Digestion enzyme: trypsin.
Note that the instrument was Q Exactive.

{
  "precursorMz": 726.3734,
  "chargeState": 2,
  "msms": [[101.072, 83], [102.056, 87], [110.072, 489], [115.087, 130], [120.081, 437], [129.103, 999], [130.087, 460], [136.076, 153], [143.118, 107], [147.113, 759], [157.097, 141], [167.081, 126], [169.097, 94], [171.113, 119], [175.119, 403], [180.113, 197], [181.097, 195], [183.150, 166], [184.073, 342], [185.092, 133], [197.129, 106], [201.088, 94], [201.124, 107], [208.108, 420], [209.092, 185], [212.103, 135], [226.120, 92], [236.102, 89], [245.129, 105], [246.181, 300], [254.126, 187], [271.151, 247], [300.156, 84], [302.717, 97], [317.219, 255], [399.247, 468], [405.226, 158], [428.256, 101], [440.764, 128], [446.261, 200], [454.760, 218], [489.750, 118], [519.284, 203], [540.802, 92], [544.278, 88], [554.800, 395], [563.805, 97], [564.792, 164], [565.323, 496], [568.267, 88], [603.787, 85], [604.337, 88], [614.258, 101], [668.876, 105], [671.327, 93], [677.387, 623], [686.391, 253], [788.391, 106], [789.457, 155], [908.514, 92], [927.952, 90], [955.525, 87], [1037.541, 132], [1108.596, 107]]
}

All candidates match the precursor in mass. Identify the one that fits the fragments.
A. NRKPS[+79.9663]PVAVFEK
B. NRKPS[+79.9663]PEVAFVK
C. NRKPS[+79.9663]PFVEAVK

NRKPS[+79.9663]PFVEAVK, listed as C. Matches (b and y ions) = 4 for A, 6 for B and 9 for C.

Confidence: 99%
Annotation:
immonium E 102.056
immonium F 120.081
y1-H2O 129.103
y1-NH3 130.087
internal AV-CO 143.118
y1 147.113
internal AV 171.113
internal EA 201.088
internal PF 245.129
y2 246.181
b2-NH3 254.126
b2 271.151
internal VEA 300.156
y3 317.219
b3 399.247
b7-H3PO4++ 405.226
y4 446.261
b8-H3PO4++ 454.760
b9-H3PO4++ 519.284
internal PFVEA 544.278
b10-H3PO4++ 554.800
b5-H3PO4 565.323
b9++ 568.267
b10++ 603.787
b11-H3PO4++ 604.337
p-H3PO4++ 677.387
y7 789.457
b8-H3PO4 908.514
y9-H3PO4 955.525
b10-H3PO4 1108.596